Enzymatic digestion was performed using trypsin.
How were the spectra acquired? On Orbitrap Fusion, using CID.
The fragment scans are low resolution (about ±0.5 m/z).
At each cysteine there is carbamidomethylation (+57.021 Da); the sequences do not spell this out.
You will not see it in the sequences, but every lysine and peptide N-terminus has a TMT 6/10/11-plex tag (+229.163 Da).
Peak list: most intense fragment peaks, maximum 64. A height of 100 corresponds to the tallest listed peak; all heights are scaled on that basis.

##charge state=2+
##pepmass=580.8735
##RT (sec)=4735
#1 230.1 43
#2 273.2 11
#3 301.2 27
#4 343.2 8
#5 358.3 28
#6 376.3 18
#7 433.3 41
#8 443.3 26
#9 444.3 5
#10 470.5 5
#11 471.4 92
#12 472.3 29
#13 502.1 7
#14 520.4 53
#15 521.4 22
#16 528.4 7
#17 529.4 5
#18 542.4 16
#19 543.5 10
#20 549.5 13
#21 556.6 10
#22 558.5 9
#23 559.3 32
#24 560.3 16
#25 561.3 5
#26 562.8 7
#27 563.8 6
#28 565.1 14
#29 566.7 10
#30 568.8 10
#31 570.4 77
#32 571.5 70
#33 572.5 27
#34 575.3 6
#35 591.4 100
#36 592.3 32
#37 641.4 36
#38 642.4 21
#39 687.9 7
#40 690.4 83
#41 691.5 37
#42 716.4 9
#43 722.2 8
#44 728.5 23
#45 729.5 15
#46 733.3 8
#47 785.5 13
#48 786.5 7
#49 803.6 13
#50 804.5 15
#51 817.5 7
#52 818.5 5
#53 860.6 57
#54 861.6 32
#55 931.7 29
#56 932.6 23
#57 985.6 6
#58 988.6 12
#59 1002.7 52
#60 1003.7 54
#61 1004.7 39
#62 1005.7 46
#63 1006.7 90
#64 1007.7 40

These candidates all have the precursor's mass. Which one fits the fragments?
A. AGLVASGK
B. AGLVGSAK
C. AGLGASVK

Select A (AGLVASGK). Match counts for b and y ions: 14 for A, 10 for B and 10 for C.

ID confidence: firm
Fragment assignments: 273.2: a1, 301.2: b1, 358.3: b2, 376.3: y1, 433.3: y2, 443.3: a3, 471.4: b3, 472.3: b3 iso1, 520.4: y3, 521.4: y3 iso1, 542.4: a4, 570.4: b4, 591.4: y4, 592.3: y4 iso1, 641.4: b5, 690.4: y5, 691.5: y5 iso1, 728.5: b6, 785.5: b7, 803.6: y6, 860.6: y7, 861.6: y7 iso1